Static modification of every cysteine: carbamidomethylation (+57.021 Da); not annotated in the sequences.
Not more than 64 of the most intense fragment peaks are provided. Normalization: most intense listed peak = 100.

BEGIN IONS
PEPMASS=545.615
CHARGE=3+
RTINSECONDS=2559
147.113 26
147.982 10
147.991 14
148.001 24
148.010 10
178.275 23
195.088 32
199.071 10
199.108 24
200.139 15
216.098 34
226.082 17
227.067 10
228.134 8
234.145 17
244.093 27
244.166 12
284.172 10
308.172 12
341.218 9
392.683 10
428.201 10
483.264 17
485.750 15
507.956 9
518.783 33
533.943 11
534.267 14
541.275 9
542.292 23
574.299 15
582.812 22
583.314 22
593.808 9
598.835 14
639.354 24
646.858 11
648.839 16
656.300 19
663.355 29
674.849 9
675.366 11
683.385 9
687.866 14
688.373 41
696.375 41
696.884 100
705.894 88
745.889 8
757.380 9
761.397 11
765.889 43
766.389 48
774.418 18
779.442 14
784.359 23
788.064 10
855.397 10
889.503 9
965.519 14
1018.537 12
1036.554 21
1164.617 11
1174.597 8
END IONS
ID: NENLQAWFREISK, probability 0.99
Modifications: none
Elemental formula: C73H111N21O22
Calculated mass: 1633.8213 Da
Matched intensity: 30%
Bonds covered: 8 of 12
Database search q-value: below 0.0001
Measured neutral mass: 1633.823 Da
Order not fixed by the main ion series: N1-E2, F8-I11
Assigned peaks: 147.113 (y1), 234.145 (y2), 779.442 (y6), 965.519 (y7), 483.264 (y7^2), 1036.554 (y8), 518.783 (y8^2), 1164.617 (y9), 582.812 (y9^2), 639.354 (y10^2), 696.375 (y11^2), 244.093 (b2), 574.299 (y9-NH3^2), 687.866 (y11-NH3^2), 226.082 (b2-H2O), 227.067 (b2-NH3), 216.098 (a2), 583.314 (y9^2 M+1)

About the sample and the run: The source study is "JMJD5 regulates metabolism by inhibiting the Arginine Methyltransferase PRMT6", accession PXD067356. Species in the dataset: Homo sapiens and Mus musculus. PAC digest on HILIC beads (KingFisher) with trypsin; nanoLC on 25 cm Aurora C18 column, 70 min gradient; Orbitrap Fusion Lumos, DIA mode (45 windows). Conditions of this sample: genotype: JMJD5 wild type. Digestion of the proteins employed trypsin. Fragment spectra were generated by HCD and measured on Orbitrap Fusion Lumos.